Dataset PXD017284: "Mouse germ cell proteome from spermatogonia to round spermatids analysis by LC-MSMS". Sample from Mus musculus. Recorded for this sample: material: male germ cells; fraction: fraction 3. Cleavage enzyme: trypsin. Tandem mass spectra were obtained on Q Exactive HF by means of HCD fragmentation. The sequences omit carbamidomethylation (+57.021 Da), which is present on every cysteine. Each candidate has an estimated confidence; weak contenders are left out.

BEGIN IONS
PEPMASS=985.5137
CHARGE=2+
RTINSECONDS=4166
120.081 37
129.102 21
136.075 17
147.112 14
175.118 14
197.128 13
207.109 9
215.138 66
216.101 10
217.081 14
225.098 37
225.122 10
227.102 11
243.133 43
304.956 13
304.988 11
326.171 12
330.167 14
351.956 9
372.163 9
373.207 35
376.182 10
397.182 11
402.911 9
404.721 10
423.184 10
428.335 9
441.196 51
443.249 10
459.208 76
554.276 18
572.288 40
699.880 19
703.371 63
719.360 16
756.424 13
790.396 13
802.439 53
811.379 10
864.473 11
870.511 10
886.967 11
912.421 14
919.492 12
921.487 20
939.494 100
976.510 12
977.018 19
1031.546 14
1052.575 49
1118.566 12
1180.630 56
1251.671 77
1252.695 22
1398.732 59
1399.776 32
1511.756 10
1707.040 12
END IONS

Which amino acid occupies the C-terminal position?
The residue is lysine (K).

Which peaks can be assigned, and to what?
[(120.081, "Imm-F"), (129.102, "y1-H2O+"), (147.112, "y1+"), (215.138, "a2+"), (217.081, "internal TD"), (225.122, "b2-H2O+"), (227.102, "internal PE"), (243.133, "b2+"), (326.171, "b3-H2O+"), (330.167, "internal ITD"), (373.207, "y3+"), (441.196, "b4-H2O+"), (443.249, "internal ITDL"), (459.208, "b4+"), (554.276, "b5-H2O+"), (572.288, "b5+"), (699.880, "y12++"), (703.371, "y6+"), (719.360, "b6+"), (756.424, "y13++"), (790.396, "b7+"), (802.439, "y7+"), (864.473, "y15++"), (921.487, "y8-H2O+"), (939.494, "y8+"), (976.510, "precursor-H2O++"), (977.018, "precursor-NH3++"), (1031.546, "b9+"), (1052.575, "y9+"), (1180.630, "y10+"), (1251.671, "y11+"), (1398.732, "y12+")]

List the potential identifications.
{"EITDLFAQLHVSSRPEK": 0.99}

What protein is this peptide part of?
Protein FAM114A2 (Fam114a2, Q8VE88), residues 308 to 324.

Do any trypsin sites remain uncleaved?
No missed sites.